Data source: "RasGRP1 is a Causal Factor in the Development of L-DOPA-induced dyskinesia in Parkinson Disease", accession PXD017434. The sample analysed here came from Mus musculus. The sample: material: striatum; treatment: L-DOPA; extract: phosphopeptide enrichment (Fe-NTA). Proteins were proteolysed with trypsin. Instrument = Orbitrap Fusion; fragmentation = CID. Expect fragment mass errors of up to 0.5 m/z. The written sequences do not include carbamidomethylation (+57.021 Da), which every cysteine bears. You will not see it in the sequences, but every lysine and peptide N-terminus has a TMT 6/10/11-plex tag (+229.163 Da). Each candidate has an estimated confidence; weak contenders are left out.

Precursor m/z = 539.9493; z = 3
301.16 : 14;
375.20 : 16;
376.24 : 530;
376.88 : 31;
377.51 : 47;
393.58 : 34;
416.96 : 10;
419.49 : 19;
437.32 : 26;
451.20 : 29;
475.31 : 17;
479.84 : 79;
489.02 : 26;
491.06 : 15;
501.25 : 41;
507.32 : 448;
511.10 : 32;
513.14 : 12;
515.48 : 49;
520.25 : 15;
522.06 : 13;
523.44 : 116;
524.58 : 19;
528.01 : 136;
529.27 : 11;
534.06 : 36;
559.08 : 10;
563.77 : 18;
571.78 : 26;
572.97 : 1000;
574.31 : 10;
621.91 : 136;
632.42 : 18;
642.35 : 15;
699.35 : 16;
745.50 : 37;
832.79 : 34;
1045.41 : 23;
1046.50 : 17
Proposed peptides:
  CIELSSGS(ph)VK (favoured, 80%)
  CIELSS(ph)GSVK (outside chance, 15%)
Protein match: Sodium/potassium-transporting ATPase subunit alpha-3 (Atp1a3, Q6PIC6); Location: 449-458; Taxon: Mus musculus; Precursor neutral mass: 1616.826 Da
Ion assignments (best match): 376.24 is y1; 437.32 is y6²⁺; 745.50 is b4; 489.02 is b7²⁺; 621.91 is b9²⁺; 479.84 is b7-H2O²⁺; 1045.41 is b8-H3PO4; 523.44 is b8-H3PO4²⁺; 507.32 is p-H3PO4³⁺; 534.06 is p-H2O³⁺; 1046.50 is b8-H3PO4 iso1